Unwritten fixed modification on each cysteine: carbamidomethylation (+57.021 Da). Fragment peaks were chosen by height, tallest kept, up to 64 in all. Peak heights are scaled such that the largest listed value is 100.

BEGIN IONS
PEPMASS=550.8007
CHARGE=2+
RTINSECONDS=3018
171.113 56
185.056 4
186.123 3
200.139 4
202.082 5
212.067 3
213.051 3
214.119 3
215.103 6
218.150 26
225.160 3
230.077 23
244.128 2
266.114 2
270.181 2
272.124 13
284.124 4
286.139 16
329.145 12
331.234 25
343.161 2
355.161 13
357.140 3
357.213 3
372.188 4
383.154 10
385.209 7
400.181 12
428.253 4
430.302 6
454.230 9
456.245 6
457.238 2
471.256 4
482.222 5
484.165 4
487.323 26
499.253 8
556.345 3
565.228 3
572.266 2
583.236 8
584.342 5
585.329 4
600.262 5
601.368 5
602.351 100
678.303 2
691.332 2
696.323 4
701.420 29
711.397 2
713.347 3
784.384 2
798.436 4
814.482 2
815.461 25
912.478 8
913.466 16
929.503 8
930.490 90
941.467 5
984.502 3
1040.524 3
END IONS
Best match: AVDNVN(+0.98)GVIAK (almost certain, 99%)
Mods: deamidation on N6
Elemental formula: C47H81N13O17
Monoisotopic mass: 1099.5873 Da
Precursor mass error: -0.4 ppm
Matched intensity: 81%
Bond coverage: 8 of 10
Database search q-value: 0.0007
Protein match: Enolase (eno, O66778)
Position in protein: 67-77
Neutral mass: 1099.587 Da
Annotation: 171.113 is b2 | 186.123 is NV-CO internal | 200.139 is y2-H2O | 202.082 is DN-CO internal | 214.119 is NV internal | 215.103 is VD internal | 218.150 is y2 | 230.077 is DN internal | 270.181 is GVI internal | 272.124 is VN(+0.98)G internal | 286.139 is b3 | 329.145 is VDN internal | 331.234 is y3 | 372.188 is a4 | 383.154 is b4-NH3 | 385.209 is N(+0.98)GVI internal | 400.181 is b4 | 430.302 is y4 | 457.238 is y9-NH3²⁺ | 471.256 is a5 | 482.222 is b5-NH3 | 487.323 is y5 | 499.253 is b5 | 585.329 is y6-NH3 | 602.351 is y6 | 701.420 is y7 | 798.436 is y8-NH3 | 815.461 is y8 | 912.478 is y9-H2O | 913.466 is y9-NH3 | 930.490 is y9

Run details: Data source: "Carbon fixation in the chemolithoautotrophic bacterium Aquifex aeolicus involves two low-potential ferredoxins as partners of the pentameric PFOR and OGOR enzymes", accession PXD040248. Species of origin: Aquifex aeolicus. Conditions of this sample: strain: VF5; material: cells; medium: SME mineral medium with H2/CO2 and thiosulfate; time: late exponential phase; extract: soluble fraction. The proteins had been digested by trypsin. For these measurements the instrument was Q Exactive and fragmentation was done by HCD.